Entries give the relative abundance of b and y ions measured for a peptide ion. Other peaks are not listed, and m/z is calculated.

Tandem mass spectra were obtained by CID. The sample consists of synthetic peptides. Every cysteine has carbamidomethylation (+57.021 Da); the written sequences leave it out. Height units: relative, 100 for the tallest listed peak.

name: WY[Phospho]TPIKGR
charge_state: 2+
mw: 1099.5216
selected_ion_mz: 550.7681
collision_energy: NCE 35
mz: [175.119, 232.140, 285.690, 336.214, 360.235, 430.116, 435.202, 457.728, 463.712, 473.319, 531.164, 570.372, 628.217, 671.420, 741.301, 869.396, 914.450, 926.417]
rel_int: [4, 22, 1, 3, 35, 62, 1, 17, 2, 6, 62, 100, 2, 99, 19, 3, 14, 6]
ion: ["y1", "y2", "y5(2+)", "y6(2+)", "y3", "b2", "b6(2+)", "y7(2+)", "b7(2+)", "y4", "b3", "y5", "b4", "y6", "b5", "b6", "y7", "b7"]

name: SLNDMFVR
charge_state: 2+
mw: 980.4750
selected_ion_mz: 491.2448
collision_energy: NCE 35
mz: [175.119, 201.123, 274.187, 315.166, 391.187, 421.256, 430.193, 447.729, 552.296, 561.234, 667.323, 708.302, 781.366, 807.371]
rel_int: [7, 23, 7, 2, 11, 16, 7, 5, 12, 4, 17, 4, 100, 5]
ion: ["y1", "b2", "y2", "b3", "y6(2+)", "y3", "b4", "y7(2+)", "y4", "b5", "y5", "b6", "y6", "b7"]

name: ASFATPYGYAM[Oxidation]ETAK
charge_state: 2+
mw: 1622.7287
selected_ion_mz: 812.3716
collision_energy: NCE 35
mz: [306.145, 377.182, 415.192, 443.702, 448.240, 478.230, 573.760, 595.276, 624.284, 659.803, 666.313, 733.337, 738.346, 795.367, 829.376, 886.398, 958.430, 1029.468, 1049.461, 1146.514, 1247.561, 1305.546, 1318.598]
rel_int: [2, 3, 2, 2, 2, 11, 5, 2, 7, 1, 6, 7, 2, 2, 3, 8, 2, 1, 3, 100, 14, 1, 2]
ion: ["b3", "b4", "y7(2+)", "y8(2+)", "y4", "b5", "y10(2+)", "y5", "y11(2+)", "y12(2+)", "y6", "y13(2+)", "b7", "b8", "y7", "y8", "b9", "b10", "y9", "y10", "y11", "b12", "y12"]

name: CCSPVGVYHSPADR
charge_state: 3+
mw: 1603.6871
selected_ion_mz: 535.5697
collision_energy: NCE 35
mz: [175.119, 273.138, 321.069, 341.667, 361.183, 408.101, 423.199, 458.236, 472.733, 501.244, 505.153, 545.268, 550.778, 574.237, 599.304, 604.222, 642.820, 658.282, 661.243, 682.327, 715.795, 722.836, 760.312, 845.390, 923.375, 1001.480]
rel_int: [8, 3, 25, 12, 3, 17, 32, 23, 4, 26, 6, 30, 8, 13, 87, 4, 100, 1, 6, 21, 9, 10, 13, 8, 9, 1]
ion: ["y1", "y5(2+)", "b2", "y6(2+)", "y3", "b3", "y7(2+)", "y4", "y8(2+)", "y9(2+)", "b4", "y5", "y10(2+)", "b10(2+)", "y11(2+)", "b5", "y12(2+)", "b12(2+)", "b6", "y6", "b13(2+)", "y13(2+)", "b7", "y7", "b8", "y9"]

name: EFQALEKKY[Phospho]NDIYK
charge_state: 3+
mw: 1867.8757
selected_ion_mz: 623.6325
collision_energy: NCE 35
mz: [277.118, 310.176, 405.177, 423.260, 423.721, 448.184, 476.214, 487.769, 512.231, 538.287, 576.278, 589.298, 640.800, 652.330, 666.305, 697.342, 718.341, 723.819, 732.860, 780.361, 796.890, 846.436, 861.892, 870.424, 895.360, 1023.455]
rel_int: [4, 9, 2, 28, 6, 1, 6, 1, 15, 4, 90, 6, 32, 5, 3, 60, 2, 21, 100, 4, 16, 1, 13, 5, 11, 1]
ion: ["b2", "y2", "b3", "y3", "b7(2+)", "y6(2+)", "b4", "b8(2+)", "y7(2+)", "y4", "y8(2+)", "b5", "y9(2+)", "y5", "b10(2+)", "y10(2+)", "b6", "b11(2+)", "y11(2+)", "b12(2+)", "y12(2+)", "b7", "b13(2+)", "y13(2+)", "y6", "y7"]

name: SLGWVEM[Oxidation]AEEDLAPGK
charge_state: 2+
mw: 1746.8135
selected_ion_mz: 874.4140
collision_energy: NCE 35
mz: [301.187, 372.224, 444.224, 465.232, 485.308, 538.750, 543.293, 600.335, 652.806, 672.335, 729.378, 745.845, 774.356, 819.371, 830.898, 858.420, 890.408, 929.457, 1019.450, 1076.493, 1148.493, 1205.535, 1263.520, 1304.604, 1376.604, 1447.641, 1490.683, 1544.694, 1547.705, 1601.715]
rel_int: [77, 22, 8, 1, 6, 1, 10, 10, 3, 11, 13, 8, 14, 8, 7, 14, 3, 15, 6, 17, 7, 47, 8, 33, 26, 100, 2, 2, 2, 3]
ion: ["y3", "y4", "b4", "y9(2+)", "y5", "y10(2+)", "b5", "y6", "y12(2+)", "b6", "y7", "y13(2+)", "y14(2+)", "b7", "y15(2+)", "y8", "b8", "y9", "b9", "y10", "b10", "y11", "b11", "y12", "b12", "b13", "y13", "b14", "y14", "b15"]